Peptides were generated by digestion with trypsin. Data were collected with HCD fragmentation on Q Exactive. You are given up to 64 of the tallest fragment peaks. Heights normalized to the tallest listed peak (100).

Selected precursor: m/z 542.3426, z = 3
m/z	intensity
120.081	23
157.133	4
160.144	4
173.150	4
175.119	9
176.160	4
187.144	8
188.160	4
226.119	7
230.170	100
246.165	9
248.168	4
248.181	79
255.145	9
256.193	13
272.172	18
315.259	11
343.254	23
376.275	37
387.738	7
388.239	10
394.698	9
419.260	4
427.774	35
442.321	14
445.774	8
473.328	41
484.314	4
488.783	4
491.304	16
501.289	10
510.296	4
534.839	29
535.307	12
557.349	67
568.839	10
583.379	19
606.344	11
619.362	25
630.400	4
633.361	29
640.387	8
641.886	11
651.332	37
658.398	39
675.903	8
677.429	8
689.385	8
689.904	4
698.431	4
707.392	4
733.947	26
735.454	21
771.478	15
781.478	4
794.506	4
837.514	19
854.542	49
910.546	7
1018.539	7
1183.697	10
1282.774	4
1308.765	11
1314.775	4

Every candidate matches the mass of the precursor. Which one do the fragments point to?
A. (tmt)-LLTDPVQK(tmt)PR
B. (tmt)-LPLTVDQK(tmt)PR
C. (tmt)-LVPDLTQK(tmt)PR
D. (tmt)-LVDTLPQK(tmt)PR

(tmt)-LVDTLPQK(tmt)PR, choice D.

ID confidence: 0.99
Peaks accounted for: {"whole tag": 230.170, "b3": 557.349, "y5": 854.542, "b4": 658.398, "y5 2+": 427.774, "y7 2+": 534.839, "b1": 343.254, "y5-NH3": 837.514, "PQK(tmt) internal": 583.379, "y2": 272.172, "b5": 771.478, "b2": 442.321, "y9 2+": 641.886, "a1": 315.259, "y8": 1183.697, "y2-NH3": 255.145, "y1": 175.119, "b4-H2O": 640.387, "b8 2+": 677.429, "a4": 630.400, "y5-NH3 2+": 419.260, "y6 2+": 484.314, "y9": 1282.774}